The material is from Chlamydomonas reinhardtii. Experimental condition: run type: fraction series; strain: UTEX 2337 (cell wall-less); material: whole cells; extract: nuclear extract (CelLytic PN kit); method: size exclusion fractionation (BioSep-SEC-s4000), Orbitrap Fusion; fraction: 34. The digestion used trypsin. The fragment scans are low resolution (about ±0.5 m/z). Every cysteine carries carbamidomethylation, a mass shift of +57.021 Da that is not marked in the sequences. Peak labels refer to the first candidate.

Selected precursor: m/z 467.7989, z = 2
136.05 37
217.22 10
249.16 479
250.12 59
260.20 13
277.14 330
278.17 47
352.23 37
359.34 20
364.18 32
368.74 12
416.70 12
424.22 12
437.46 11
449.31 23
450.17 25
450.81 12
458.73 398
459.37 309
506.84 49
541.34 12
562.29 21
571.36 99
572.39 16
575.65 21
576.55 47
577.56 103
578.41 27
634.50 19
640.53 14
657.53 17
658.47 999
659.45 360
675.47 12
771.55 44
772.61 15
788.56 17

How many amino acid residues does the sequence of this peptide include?
It contains 8 residues.

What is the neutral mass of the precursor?
First m/z − 1.00728, then × 2: 933.583 Da.

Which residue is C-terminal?
Lysine, symbol K.

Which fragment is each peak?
{"359.34": "y3", "571.36": "y5", "658.47": "y6", "771.55": "y7", "277.14": "b2", "364.18": "b3", "576.55": "b5", "249.16": "a2", "449.31": "a4", "458.73": "parent-18^2", "572.39": "y5 M+1", "659.45": "y6 M+1", "772.61": "y7 M+1"}

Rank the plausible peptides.
YLSLVVIK
Reliability: almost certain, 99%

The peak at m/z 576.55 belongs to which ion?
m/z 576.55 = b5; the first 5 residues (YLSLV), charge 1+.

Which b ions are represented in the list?
b2, b3 and b5.

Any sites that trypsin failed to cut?
No site was missed.